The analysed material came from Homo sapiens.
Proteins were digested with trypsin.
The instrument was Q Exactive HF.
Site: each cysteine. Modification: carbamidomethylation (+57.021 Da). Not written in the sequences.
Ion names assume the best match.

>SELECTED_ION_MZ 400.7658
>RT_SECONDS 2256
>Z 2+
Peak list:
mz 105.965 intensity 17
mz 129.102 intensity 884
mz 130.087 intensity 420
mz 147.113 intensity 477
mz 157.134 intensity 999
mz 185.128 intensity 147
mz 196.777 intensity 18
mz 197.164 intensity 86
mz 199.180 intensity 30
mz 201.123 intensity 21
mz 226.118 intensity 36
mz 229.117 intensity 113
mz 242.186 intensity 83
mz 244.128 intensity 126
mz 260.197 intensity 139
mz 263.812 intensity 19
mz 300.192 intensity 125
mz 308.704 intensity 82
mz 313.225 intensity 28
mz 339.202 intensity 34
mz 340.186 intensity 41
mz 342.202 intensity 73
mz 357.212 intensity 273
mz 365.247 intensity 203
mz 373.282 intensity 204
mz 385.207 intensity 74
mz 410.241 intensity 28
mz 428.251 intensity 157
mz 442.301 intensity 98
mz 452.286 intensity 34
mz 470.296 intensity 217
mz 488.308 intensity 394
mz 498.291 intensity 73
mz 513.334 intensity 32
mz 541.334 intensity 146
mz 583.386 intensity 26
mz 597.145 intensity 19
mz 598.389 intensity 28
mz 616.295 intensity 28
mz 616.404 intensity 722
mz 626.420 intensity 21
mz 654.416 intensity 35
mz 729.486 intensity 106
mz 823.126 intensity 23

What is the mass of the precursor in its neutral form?
Using (m/z − 1.00728) × 2, the mass is 799.517 Da.

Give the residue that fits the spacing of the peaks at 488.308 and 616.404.
The difference is 128.096, which corresponds to lysine (K), residue mass 128.095.

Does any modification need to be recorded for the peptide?
None.

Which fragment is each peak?
129.102 y1-18
130.087 y1-17
147.113 y1
157.134 a2
185.128 b2
201.123 internal-DL-28
229.117 internal-DL
242.186 y2-18
244.128 internal-KD
260.197 y2
300.192 y5-17^2+
308.704 y5^2+
313.225 b3
342.202 internal-DLL
357.212 internal-LKD
365.247 y6^2+
373.282 y3
410.241 b4-18
428.251 b4
470.296 y4-18
488.308 y4
541.334 b5
598.389 y5-18
616.404 y5
626.420 a6
654.416 b6
729.486 y6

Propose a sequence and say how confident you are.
{"ALKDLLK": "high, 99%"}

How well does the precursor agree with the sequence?
Expected m/z 400.7656; deviation +0.4 ppm.

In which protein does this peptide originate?
Prostaglandin reductase 1 (PTGR1, Q14914), residues 283 to 289; it is shared, with other genes numbering 1.

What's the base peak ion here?
Ion a2 is the peak at m/z 157.134: the first 2 residues (AL), charge 1+, minus CO.